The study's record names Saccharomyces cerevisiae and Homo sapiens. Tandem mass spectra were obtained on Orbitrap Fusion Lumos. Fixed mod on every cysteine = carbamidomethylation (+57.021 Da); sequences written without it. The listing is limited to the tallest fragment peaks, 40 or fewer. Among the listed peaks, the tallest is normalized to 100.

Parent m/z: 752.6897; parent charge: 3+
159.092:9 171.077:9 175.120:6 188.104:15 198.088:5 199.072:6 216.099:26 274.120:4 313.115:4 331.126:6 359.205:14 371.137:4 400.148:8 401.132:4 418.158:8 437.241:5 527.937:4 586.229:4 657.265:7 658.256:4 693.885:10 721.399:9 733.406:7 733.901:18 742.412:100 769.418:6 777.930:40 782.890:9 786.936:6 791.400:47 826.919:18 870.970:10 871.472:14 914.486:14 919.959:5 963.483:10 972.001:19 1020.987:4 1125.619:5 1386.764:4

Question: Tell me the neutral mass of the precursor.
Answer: First m/z − 1.00728, then × 3: 2255.047 Da.

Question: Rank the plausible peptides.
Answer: NTDSWAPPLEIVNHRS(ph)PSR (98%)

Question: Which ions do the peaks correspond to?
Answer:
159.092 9 imm. W
171.077 9 n/a
175.120 6 y1
188.104 15 a2
198.088 5 b2-H2O
199.072 6 b2-NH3
216.099 26 b2
274.120 4 int. SW
313.115 4 b3-H2O
331.126 6 b3
359.205 14 y3
371.137 4 n/a
400.148 8 b4-H2O
401.132 4 b4-NH3
418.158 8 b4
437.241 5 int. PPLE
527.937 4 n/a
586.229 4 b5-H2O
657.265 7 b6-H2O
658.256 4 n/a
693.885 10 y12-H3PO4²⁺
721.399 9 n/a
733.406 7 n/a
733.901 18 n/a
742.412 100 y13-H3PO4²⁺
769.418 6 n/a
777.930 40 y14-H3PO4²⁺
782.890 9 y13-NH3²⁺
786.936 6 n/a
791.400 47 y13²⁺
826.919 18 y14²⁺
870.970 10 y15-H3PO4²⁺
871.472 14 y15-H3PO4²⁺ 13C
914.486 14 y16-H3PO4²⁺
919.959 5 y15²⁺
963.483 10 y16²⁺
972.001 19 y17-H3PO4²⁺
1020.987 4 y17²⁺
1125.619 5 n/a
1386.764 4 y12-H3PO4

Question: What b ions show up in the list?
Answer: b2, b3 and b4.

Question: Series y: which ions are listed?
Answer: y1, y3, y13, y14, y15, y16 and y17.